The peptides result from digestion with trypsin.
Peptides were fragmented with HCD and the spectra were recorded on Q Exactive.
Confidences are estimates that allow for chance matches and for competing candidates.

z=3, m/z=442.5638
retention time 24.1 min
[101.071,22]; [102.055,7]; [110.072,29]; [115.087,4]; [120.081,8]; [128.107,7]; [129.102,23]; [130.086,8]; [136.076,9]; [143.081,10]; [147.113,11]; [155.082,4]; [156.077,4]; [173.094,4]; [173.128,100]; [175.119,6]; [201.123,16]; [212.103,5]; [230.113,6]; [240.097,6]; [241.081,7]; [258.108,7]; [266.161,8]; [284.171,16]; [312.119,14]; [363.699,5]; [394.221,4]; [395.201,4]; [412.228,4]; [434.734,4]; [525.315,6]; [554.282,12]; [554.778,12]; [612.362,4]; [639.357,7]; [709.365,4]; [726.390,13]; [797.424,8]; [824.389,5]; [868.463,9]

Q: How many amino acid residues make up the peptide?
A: Residues: 12.

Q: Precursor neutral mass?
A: By the relation M = (m/z − 1.00728) × 3, M is 1324.670 Da.

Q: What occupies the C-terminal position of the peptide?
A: It is lysine (K).

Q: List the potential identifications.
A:
#1 TVQEAASNLQHK (99%)

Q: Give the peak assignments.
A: 101.071 is imm. Q; 102.055 is imm. E; 110.072 is imm. H; 115.087 is internal AA-CO; 129.102 is y1-H2O; 130.086 is y1-NH3; 143.081 is internal AA; 147.113 is y1; 173.128 is a2; 201.123 is b2; 212.103 is internal AAS-H2O; 230.113 is internal AAS; 240.097 is internal QE-H2O; 258.108 is internal QE; 266.161 is y2-H2O; 284.171 is y2; 363.699 is y6++; 394.221 is y3-H2O; 395.201 is y3-NH3; 412.228 is y3; 434.734 is y8++; 525.315 is y4; 554.282 is y10-H2O++; 554.778 is y10-NH3++; 639.357 is y5; 709.365 is y6-NH3; 726.390 is y6; 797.424 is y7; 868.463 is y8

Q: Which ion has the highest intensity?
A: m/z 173.128, ion a2, the first 2 residues (TV), charge 1+, minus CO.